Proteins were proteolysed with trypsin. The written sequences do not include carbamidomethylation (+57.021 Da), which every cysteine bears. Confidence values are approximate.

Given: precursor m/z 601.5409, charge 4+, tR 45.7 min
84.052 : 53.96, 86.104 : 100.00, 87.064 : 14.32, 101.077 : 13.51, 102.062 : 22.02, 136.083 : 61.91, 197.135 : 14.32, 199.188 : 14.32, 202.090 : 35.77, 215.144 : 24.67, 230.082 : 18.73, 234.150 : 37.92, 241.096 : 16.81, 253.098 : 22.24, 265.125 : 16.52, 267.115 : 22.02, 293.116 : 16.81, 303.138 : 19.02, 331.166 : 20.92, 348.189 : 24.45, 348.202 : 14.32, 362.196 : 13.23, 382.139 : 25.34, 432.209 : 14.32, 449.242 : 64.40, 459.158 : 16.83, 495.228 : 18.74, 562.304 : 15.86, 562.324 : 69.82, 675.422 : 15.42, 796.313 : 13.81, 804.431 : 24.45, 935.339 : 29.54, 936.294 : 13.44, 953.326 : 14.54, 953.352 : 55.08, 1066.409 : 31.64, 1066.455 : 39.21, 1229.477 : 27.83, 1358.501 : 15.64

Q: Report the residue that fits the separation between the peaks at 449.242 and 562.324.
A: For a gap of 113.082, the match is leucine or isoleucine (L/I), with residue mass 113.084.

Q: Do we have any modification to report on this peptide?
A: No, none to report.

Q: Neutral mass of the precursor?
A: Subtract 1.00728 from the m/z and multiply the result by 4: 2402.134 Da.

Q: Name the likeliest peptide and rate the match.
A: NDDNIDHEIYELQEILTNSK (0.99)

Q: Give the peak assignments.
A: 202.090 = a2 | 215.144 = int LT | 230.082 = b2 | 234.150 = y2 | 253.098 = int DH | 265.125 = int YE-CO | 267.115 = int HE | 293.116 = int YE | 303.138 = int TNS | 331.166 = y3-NH3 | 348.189 = y3 | 382.139 = int DHE | 432.209 = y4-NH3 | 449.242 = y4 | 459.158 = b4 | 495.228 = int IDHE | 562.324 = y5 | 675.422 = y6 | 804.431 = y7 | 935.339 = b8-H2O | 953.352 = b8 | 1066.455 = b9 | 1229.477 = b10 | 1358.501 = b11